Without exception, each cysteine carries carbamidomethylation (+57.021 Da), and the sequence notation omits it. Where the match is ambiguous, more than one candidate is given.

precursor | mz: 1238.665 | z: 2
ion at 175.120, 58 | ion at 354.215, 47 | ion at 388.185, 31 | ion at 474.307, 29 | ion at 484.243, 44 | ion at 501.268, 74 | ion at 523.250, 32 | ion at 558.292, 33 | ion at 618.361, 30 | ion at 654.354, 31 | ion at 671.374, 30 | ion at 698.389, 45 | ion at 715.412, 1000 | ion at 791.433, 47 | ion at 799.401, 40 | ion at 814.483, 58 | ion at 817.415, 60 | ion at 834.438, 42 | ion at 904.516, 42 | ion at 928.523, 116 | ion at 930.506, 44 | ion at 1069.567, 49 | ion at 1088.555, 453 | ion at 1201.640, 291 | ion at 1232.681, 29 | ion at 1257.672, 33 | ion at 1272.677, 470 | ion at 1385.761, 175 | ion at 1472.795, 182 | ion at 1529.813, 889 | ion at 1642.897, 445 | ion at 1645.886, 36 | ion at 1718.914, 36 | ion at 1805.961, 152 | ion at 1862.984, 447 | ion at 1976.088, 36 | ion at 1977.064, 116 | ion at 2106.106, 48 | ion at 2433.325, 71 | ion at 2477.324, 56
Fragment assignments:
y1	175.120
b3-H2O	354.215
internal SK[+43.0058]E	388.185
y4	474.307
b4-NH3	484.243
b4	501.268
y6	618.361
b6-NH3	654.354
b6	671.374
y7-NH3	698.389
y7	715.412
y8	814.483
b7-NH3	817.415
b7	834.438
y9	928.523
y10	1088.555
y11	1201.640
y12	1272.677
y13	1385.761
y14	1472.795
y15	1529.813
y16	1642.897
y17	1805.961
y18	1862.984
ID: LSK[+43.0058]ELGYLGSLAICNVPGSSLVR
Match confidence: 90%
Other candidates: n/a
Mods: carbamylation on K3
Chemical formula: C108H182N30O34S
Bonds covered: 16 of 22
Measured neutral mass: 2475.315 Da
Residues whose order the peaks leave open: L1-E4, G18-S19, S20-V22

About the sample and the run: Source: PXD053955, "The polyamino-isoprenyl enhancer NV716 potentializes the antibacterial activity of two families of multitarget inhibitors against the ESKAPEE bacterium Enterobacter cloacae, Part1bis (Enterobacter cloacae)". Organism of origin: Enterobacter cloacae. The proteins had been digested by trypsin. Mass spectrometer used: Q Exactive Plus. Fragment peaks have been charge-reduced to 1+ wherever their charge could be determined.